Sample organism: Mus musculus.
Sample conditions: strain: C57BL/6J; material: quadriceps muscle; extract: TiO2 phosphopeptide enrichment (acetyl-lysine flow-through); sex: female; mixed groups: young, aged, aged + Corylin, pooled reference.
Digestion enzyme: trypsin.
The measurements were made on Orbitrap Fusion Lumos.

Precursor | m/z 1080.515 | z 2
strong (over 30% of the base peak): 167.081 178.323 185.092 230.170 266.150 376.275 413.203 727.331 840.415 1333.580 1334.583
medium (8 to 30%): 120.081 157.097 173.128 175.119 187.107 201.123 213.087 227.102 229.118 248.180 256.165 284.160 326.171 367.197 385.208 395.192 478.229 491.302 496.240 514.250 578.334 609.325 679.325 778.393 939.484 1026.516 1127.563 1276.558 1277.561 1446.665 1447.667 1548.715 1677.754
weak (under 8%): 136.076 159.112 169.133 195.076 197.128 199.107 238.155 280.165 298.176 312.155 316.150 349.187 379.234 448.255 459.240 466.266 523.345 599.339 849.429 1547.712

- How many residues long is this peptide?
  Residues: 18.

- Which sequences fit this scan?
  - SLPSVETLGC[+45.9877]TSVIC[+45.9877]SDK[+229.1629], probability 0.99

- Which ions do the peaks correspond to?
  376.275 is y1+ | 491.302 is y2+ | 578.334 is y3+ | 727.331 is y4+ | 840.415 is y5+ | 939.484 is y6+ | 1026.516 is y7+ | 1127.563 is y8+ | 1276.558 is y9+ | 1333.580 is y10+ | 1446.665 is y11+ | 1547.712 is y12+ | 201.123 is b2+ | 298.176 is b3+ | 385.208 is b4+ | 280.165 is b3-H2O+ | 367.197 is b4-H2O+ | 466.266 is b5-H2O+ | 173.128 is a2+ | 266.150 is PSV-H2O internal | 284.160 is PSV internal | 316.150 is SVE internal | 413.203 is PSVE internal | 514.250 is PSVET internal | 230.170 is intact tag | 1277.561 is y9+ 13C | 1334.583 is y10+ 13C

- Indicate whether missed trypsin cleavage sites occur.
  Count: 0.